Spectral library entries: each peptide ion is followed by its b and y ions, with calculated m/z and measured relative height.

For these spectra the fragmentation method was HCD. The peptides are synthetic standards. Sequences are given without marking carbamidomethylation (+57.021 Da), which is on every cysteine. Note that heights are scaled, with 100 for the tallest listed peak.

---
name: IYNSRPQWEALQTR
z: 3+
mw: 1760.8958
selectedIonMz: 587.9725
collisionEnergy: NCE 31
mz: [175.12, 259.16, 276.17, 277.15, 391.20, 404.23, 516.27, 517.31, 523.26, 564.79, 588.35, 623.30, 634.33, 642.84, 686.36, 717.39, 743.38, 743.88, 824.91, 859.44, 903.47, 1031.53, 1045.52, 1128.58, 1245.60]
height: [3, 1, 1, 6, 1, 2, 1, 3, 1, 2, 27, 1, 2, 2, 12, 3, 100, 66, 64, 2, 2, 1, 1, 3, 1]
ann: ["y1", "y4²⁺", "y2", "b2", "b3", "y3", "y8²⁺", "y4", "b8²⁺", "y9²⁺", "y5", "b10²⁺", "b5", "y10²⁺", "y11²⁺", "y6", "y12²⁺", "b12²⁺", "y13²⁺", "b7", "y7", "y8", "b8", "y9", "b10"]

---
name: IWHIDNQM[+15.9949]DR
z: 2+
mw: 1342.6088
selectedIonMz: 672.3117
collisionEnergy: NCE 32
mz: [175.12, 300.17, 437.23, 522.73, 565.24, 615.77, 679.28, 794.31, 907.39, 1044.45]
height: [23, 8, 72, 100, 2, 16, 22, 59, 59, 30]
ann: ["y1", "b2", "b3", "y8²⁺", "y4", "y9²⁺", "y5", "y6", "y7", "y8"]

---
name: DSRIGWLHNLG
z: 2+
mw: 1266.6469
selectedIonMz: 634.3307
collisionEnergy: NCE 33
mz: [189.12, 203.07, 277.16, 303.17, 358.18, 359.17, 414.72, 440.23, 472.25, 483.25, 529.27, 533.30, 540.27, 553.31, 576.82, 596.81, 715.35, 739.39, 796.41, 828.44, 909.49, 965.50, 1079.54]
height: [3, 1, 1, 4, 1, 5, 1, 13, 2, 62, 3, 1, 100, 3, 12, 20, 14, 1, 1, 47, 1, 11, 1]
ann: ["y2", "b2", "y5²⁺", "y3", "b6²⁺", "b3", "b7²⁺", "y4", "b4", "b8²⁺", "b5", "y9²⁺", "b9²⁺", "y5", "y10²⁺", "b10²⁺", "b6", "y6", "y7", "b7", "y8", "b8", "b9"]

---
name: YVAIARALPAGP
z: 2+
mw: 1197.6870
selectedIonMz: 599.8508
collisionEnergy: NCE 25
mz: [116.07, 173.09, 244.13, 263.14, 334.18, 341.18, 373.22, 429.76, 433.27, 447.26, 454.27, 468.78, 478.29, 513.81, 518.30, 525.30, 542.32, 674.40, 681.40, 745.44, 752.44, 858.52, 865.53, 936.56, 955.57, 1026.61, 1035.63, 1083.63]
height: [23, 44, 3, 40, 20, 100, 1, 3, 1, 3, 4, 2, 3, 2, 1, 1, 4, 2, 4, 4, 16, 67, 11, 51, 1, 18, 1, 14]
ann: ["y1", "y2", "y3", "b2", "b3", "y4", "b7²⁺", "b8²⁺", "y9²⁺", "b4", "y5", "y10²⁺", "b9²⁺", "b10²⁺", "b5", "y6", "b11²⁺", "b6", "y7", "b7", "y8", "b8", "y9", "y10", "b9", "b10", "y11", "b11"]

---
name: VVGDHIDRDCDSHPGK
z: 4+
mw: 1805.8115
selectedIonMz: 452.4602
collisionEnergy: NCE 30
mz: [147.11, 199.14, 204.13, 301.19, 438.25, 479.55, 517.89, 525.28, 536.24, 536.90, 569.92, 593.75, 650.29, 718.82, 804.84]
height: [24, 10, 20, 91, 5, 34, 11, 6, 6, 100, 83, 17, 22, 10, 7]
ann: ["y1", "b2", "y2", "y3", "y4", "y12³⁺", "y13³⁺", "y5", "y9²⁺", "y14³⁺", "y15³⁺", "y10²⁺", "y11²⁺", "y12²⁺", "y14²⁺"]

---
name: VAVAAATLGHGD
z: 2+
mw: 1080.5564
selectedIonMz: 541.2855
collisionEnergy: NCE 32
mz: [134.04, 171.11, 270.18, 328.13, 341.22, 385.15, 412.26, 456.23, 483.29, 498.23, 584.34, 599.28, 670.32, 741.35, 812.39, 911.46, 982.50]
height: [3, 100, 37, 25, 11, 27, 6, 3, 1, 15, 1, 29, 42, 59, 75, 32, 14]
ann: ["y1", "b2", "b3", "y3", "b4", "y4", "b5", "y10²⁺", "b6", "y5", "b7", "y6", "y7", "y8", "y9", "y10", "y11"]

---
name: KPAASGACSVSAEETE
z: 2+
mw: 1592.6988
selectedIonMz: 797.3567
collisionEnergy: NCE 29
mz: [148.06, 249.11, 368.23, 378.15, 508.75, 673.31, 743.35, 830.38, 929.45, 1016.48, 1087.52, 1216.56, 1345.61]
height: [44, 100, 13, 14, 14, 15, 17, 18, 54, 32, 42, 52, 14]
ann: ["y1", "y2", "b4", "y3", "b11²⁺", "b14²⁺", "b8", "b9", "b10", "b11", "b12", "b13", "b14"]

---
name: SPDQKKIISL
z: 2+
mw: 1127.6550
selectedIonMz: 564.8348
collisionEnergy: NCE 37
mz: [132.10, 185.09, 219.13, 300.12, 332.22, 342.69, 399.23, 428.18, 455.77, 472.79, 499.29, 521.32, 556.27, 573.40, 684.37, 701.49, 797.45, 829.55, 910.54, 944.58]
height: [43, 35, 100, 24, 6, 8, 19, 22, 29, 5, 5, 26, 22, 12, 34, 14, 43, 4, 21, 10]
ann: ["y1", "b2", "y2", "b3", "y3", "b6²⁺", "b7²⁺", "b4", "b8²⁺", "y8²⁺", "b9²⁺", "y9²⁺", "b5", "y5", "b6", "y6", "b7", "y7", "b8", "y8"]

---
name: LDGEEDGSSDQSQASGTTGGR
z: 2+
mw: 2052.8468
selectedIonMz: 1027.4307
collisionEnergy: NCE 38
mz: [175.12, 229.12, 232.14, 286.14, 289.16, 390.21, 415.18, 491.26, 544.22, 548.28, 635.31, 659.25, 706.35, 803.31, 834.41, 921.44, 1049.50, 1164.52, 1251.56, 1338.59, 1395.61, 1510.64, 1639.68]
height: [20, 37, 14, 41, 45, 50, 15, 22, 6, 69, 100, 7, 93, 3, 44, 85, 72, 40, 58, 33, 63, 38, 13]
ann: ["y1", "b2", "y2", "b3", "y3", "y4", "b4", "y5", "b5", "y6", "y7", "b6", "y8", "b8", "y9", "y10", "y11", "y12", "y13", "y14", "y15", "y16", "y17"]

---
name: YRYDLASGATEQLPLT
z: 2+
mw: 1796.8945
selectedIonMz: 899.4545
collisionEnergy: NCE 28
mz: [120.07, 233.15, 320.17, 330.20, 443.29, 463.72, 483.24, 499.24, 549.76, 571.34, 598.26, 614.29, 678.31, 711.35, 734.86, 782.38, 783.38, 801.44, 839.93, 869.42, 926.44, 929.49, 997.47, 1016.53, 1098.52, 1227.56, 1355.62, 1468.71]
height: [1, 7, 2, 100, 12, 1, 1, 2, 5, 1, 6, 6, 14, 6, 15, 11, 7, 1, 1, 5, 3, 1, 13, 1, 7, 12, 23, 80]
ann: ["y1", "y2", "b2", "y3", "y4", "b8²⁺", "b3", "b9²⁺", "b10²⁺", "y5", "b4", "b11²⁺", "b12²⁺", "b5", "b13²⁺", "b6", "b14²⁺", "y7", "b15²⁺", "b7", "b8", "y9", "b9", "y10", "b10", "b11", "b12", "b13"]

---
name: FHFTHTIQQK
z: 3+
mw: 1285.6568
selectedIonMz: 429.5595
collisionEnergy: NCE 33
mz: [147.11, 258.66, 275.17, 285.13, 309.18, 335.66, 377.71, 386.18, 403.23, 428.24, 432.20, 442.72, 501.77, 506.75, 516.31, 533.25, 570.30, 617.36, 670.31, 754.42, 771.36, 855.47, 884.44, 1002.54, 1012.50]
height: [23, 1, 14, 100, 1, 11, 21, 27, 12, 9, 13, 4, 12, 5, 16, 5, 8, 23, 3, 7, 3, 4, 2, 1, 1]
ann: ["y1", "y4²⁺", "y2", "b2", "y5²⁺", "b5²⁺", "y6²⁺", "b6²⁺", "y3", "y7²⁺", "b3", "b7²⁺", "y8²⁺", "b8²⁺", "y4", "b4", "y9²⁺", "y5", "b5", "y6", "b6", "y7", "b7", "y8", "b8"]

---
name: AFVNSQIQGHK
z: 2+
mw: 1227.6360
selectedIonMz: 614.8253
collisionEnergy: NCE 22
mz: [147.11, 219.11, 284.17, 318.18, 341.19, 399.22, 432.22, 456.24, 469.25, 505.77, 519.26, 541.77, 579.31, 582.34, 647.31, 710.39, 760.40, 797.43, 888.46, 911.47, 945.48, 1010.54, 1082.54]
height: [11, 63, 4, 24, 23, 1, 7, 29, 19, 100, 6, 2, 18, 14, 6, 11, 8, 29, 7, 64, 2, 29, 9]
ann: ["y1", "b2", "y2", "b3", "y3", "y7²⁺", "b4", "y8²⁺", "y4", "y9²⁺", "b5", "b10²⁺", "y10²⁺", "y5", "b6", "y6", "b7", "y7", "b8", "y8", "b9", "y9", "b10"]

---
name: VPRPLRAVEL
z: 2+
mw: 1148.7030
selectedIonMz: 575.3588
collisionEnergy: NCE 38
mz: [132.10, 197.13, 353.23, 360.24, 395.76, 445.29, 477.30, 509.81, 525.82, 587.35, 700.44, 797.49]
height: [18, 12, 17, 19, 13, 10, 5, 22, 19, 4, 3, 100]
ann: ["y1", "b2", "b3", "b6²⁺", "b7²⁺", "b8²⁺", "y8²⁺", "b9²⁺", "y9²⁺", "y5", "y6", "y7"]

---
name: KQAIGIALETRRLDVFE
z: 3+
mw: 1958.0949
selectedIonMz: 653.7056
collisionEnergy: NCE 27
mz: [148.06, 257.16, 295.13, 328.20, 394.20, 441.28, 518.28, 639.35, 674.86, 731.41, 759.92, 783.46, 816.46, 851.98, 916.01, 924.55]
height: [4, 5, 3, 3, 2, 3, 14, 2, 4, 3, 28, 5, 24, 100, 99, 3]
ann: ["y1", "b2", "y2", "b3", "y3", "b4", "y8²⁺", "y10²⁺", "y11²⁺", "y12²⁺", "y13²⁺", "b14²⁺", "y14²⁺", "y15²⁺", "y16²⁺", "b9"]